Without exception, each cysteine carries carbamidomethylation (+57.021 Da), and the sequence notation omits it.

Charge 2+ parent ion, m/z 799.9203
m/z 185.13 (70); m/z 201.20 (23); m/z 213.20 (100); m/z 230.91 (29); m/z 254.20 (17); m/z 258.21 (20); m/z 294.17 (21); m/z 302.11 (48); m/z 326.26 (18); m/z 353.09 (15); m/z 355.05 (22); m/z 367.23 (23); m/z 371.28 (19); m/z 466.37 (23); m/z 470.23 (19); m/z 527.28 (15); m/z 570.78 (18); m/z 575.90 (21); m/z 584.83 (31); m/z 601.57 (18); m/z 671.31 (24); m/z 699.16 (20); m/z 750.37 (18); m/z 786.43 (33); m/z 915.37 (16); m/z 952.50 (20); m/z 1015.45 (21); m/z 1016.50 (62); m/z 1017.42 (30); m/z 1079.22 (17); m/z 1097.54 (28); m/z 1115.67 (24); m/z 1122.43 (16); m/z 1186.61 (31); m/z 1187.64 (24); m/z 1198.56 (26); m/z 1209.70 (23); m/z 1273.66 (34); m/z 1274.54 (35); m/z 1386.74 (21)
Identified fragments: 213.20 = b2 | 185.13 = a2 | 1016.50 = y8 | 1273.66 = y11 | 786.43 = y6 | 584.83 = y10-H2O^2 | 1186.61 = y10 | 1017.42 = y8+i | 1097.54 = y9-H2O | 1187.64 = y10+i | 671.31 = y5 | 1115.67 = y9 | 466.37 = b5-H2O | 294.17 = y2 | 1386.74 = y12 | 750.37 = y13^2 | 326.26 = b3 | 915.37 = y7
ID: VLLSAVTEN[Deamidated]TYLM[Oxidation]K - 98%
PTMs: deamidation on N9 and oxidation on M13
Share of listed intensity explained: 55%
Backbone bonds with an ion: 10 of 13
Taxon: Danio rerio
Precursor neutral mass: 1597.826 Da

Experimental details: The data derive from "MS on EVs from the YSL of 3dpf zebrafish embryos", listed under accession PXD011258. Sample origin: Danio rerio. Embryos dissociated with collagenase I; exosomes isolated from supernatant by ultracentrifugation; GFP-trap enrichment; nanoLC C18 100 min gradient on Orbitrap Fusion, HCD with ion trap MS2. Recorded for this sample: material: extracellular vesicles. Proteolysis: trypsin. The instrument in this experiment was LTQ Orbitrap; ions were fragmented by HCD. The fragment scans are low resolution (about ±0.5 m/z).